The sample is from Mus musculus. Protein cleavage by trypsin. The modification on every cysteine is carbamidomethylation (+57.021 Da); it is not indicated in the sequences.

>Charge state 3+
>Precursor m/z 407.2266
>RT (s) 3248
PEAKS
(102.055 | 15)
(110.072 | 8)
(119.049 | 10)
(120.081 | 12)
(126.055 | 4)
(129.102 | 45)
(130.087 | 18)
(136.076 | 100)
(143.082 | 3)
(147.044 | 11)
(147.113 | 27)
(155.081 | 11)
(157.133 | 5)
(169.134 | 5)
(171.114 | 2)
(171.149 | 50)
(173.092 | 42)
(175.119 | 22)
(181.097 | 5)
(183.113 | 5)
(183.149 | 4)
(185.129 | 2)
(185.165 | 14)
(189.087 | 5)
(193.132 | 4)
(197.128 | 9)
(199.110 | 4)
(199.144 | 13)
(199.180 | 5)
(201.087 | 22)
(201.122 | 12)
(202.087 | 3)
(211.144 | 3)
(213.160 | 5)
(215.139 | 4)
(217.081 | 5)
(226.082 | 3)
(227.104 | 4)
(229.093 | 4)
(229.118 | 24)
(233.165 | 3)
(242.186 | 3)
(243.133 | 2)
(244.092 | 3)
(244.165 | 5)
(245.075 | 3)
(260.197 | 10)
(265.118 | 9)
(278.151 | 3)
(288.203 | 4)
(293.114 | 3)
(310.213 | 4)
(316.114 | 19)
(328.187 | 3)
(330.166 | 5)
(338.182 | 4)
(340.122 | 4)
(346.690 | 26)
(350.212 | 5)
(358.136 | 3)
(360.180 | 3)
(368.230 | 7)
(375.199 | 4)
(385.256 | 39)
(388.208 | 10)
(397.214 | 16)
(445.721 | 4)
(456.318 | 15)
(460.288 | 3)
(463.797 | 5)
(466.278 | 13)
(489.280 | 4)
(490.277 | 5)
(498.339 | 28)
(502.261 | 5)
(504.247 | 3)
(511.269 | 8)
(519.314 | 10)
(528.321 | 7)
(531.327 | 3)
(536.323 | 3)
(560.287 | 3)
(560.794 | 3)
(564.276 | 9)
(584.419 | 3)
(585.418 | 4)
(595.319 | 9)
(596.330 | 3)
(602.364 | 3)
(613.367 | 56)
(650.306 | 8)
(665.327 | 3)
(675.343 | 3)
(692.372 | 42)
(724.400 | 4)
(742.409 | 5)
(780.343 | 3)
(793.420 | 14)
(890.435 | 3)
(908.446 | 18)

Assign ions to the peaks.
136.076 imm Y | 171.149 a2 | 129.102 y1-H2O | 692.372 y5 | 147.113 y1 | 346.690 y5^2+ | 908.446 y7 | 130.087 y1-NH3 | 397.214 y6^2+ | 102.055 imm E | 793.420 y6 | 466.278 y3 | 199.144 b2 | 388.208 y6-H2O^2+ | 595.319 y4 | 511.269 y8^2+ | 502.261 y8-H2O^2+ | 330.166 internal-LDT | 445.721 y7-H2O^2+ | 890.435 y7-H2O | 675.343 y5-NH3 | 328.187 internal-VLD

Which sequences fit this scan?
VVLDTPEYRK
Estimated confidence: near certain

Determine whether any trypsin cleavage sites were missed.
The count is 1, after R9.

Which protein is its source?
Nebulin (Neb, A0A571BF58), residues 5863 to 5872.

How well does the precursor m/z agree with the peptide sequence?
The theoretical value, m/z 407.2276, yields a relative error of -2.3 ppm.

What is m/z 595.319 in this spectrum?
m/z: 595.319 | Ion: y4 | Description: the last 4 residues (EYRK), charge 1+